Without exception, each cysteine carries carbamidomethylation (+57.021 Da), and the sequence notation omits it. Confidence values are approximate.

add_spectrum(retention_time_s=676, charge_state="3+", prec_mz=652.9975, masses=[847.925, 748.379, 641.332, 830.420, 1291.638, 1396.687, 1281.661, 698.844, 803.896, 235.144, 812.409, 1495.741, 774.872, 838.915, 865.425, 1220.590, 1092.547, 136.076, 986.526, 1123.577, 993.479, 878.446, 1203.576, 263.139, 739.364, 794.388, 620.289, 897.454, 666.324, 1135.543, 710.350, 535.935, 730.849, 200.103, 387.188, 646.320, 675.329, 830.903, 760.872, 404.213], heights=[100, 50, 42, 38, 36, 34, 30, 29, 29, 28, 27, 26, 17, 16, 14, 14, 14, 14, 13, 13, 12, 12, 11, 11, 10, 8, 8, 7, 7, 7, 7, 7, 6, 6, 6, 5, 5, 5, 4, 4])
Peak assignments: y_3 +QEK 404.213 | y_5 +TD 620.289 | y_7 +PL 830.420 | y_8 +R 986.526 | y_9 +H 1123.577 | y_11 +GT 1281.661 | y_11++ 641.332 | y_12 +D 1396.687 | y_12++ 698.844 | y_13 +V 1495.741 | y_13++ 748.379 | y_14++ +Q 812.409 | y_15++ +A 847.925 | y_16++ +V 897.454 | b_2 +YV 263.139 | y_3-NH3 387.188 | y_14-NH3++ 803.896 | y_15-H2O++ 838.915 | a_2 235.144 | int. AQ 200.103 | imm. Y 136.076
Hits:
  YVAQVDGTHRPLTDQEK 99%
Share of listed intensity explained: 72% | Protein match: Uncharacterized protein (PPAR00522_LOCUS15349, A0A7S0VA47) | Residues: 805-821 | Precursor neutral mass: 1955.971 Da | Residues the ladder does not order: G7-T8, P11-L12, T13-D14, Q15-K17

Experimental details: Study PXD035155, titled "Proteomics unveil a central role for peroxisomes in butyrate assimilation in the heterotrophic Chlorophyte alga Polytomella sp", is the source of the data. Source organism: Polytomella sp. SAG 198.80. Enzyme: trypsin. Spectrometer: Q Exactive HF.